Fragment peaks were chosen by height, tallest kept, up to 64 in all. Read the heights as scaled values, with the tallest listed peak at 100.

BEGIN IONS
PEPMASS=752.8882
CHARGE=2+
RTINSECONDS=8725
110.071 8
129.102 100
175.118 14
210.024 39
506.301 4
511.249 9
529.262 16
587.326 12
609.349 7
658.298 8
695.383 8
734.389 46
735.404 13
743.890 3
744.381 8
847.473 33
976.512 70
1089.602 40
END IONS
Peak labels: 175.118 -> y(1) +R, 587.326 -> y(5), 734.389 -> y(6) +F, 847.473 -> y(7) +I, 976.512 -> y(8) +E, 1089.602 -> y(9) +L, 609.349 -> y(10)++ +K, 695.383 -> y(12)++ +GD, 529.262 -> b(5), 658.298 -> b(6) +E, 511.249 -> b(5)-H2O, 743.890 -> precursor-H2O++, 744.381 -> precursor-NH3++
Top candidate: DGDKLEIFQAVNR
Chance of being right: 99%
Chemical formula: C65H105N19O22; Precursor error: -4.2 ppm; Explained intensity: 63%; Cleavages seen: 8 of 12; Precursor neutral mass: 1503.762 Da

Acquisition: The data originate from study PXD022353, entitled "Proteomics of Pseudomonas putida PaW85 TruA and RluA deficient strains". Biological source: Pseudomonas putida KT2440. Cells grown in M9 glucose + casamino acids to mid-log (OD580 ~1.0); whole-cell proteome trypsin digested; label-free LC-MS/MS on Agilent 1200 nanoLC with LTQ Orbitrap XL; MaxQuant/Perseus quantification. Experimental condition: strain: PaW85 (KT2440 isogenic); material: whole cells; genotype: rluA deletion; medium: M9 glucose + casamino acids; time: mid-log phase. The protease used was trypsin. The mass spectrometer was LTQ Orbitrap XL.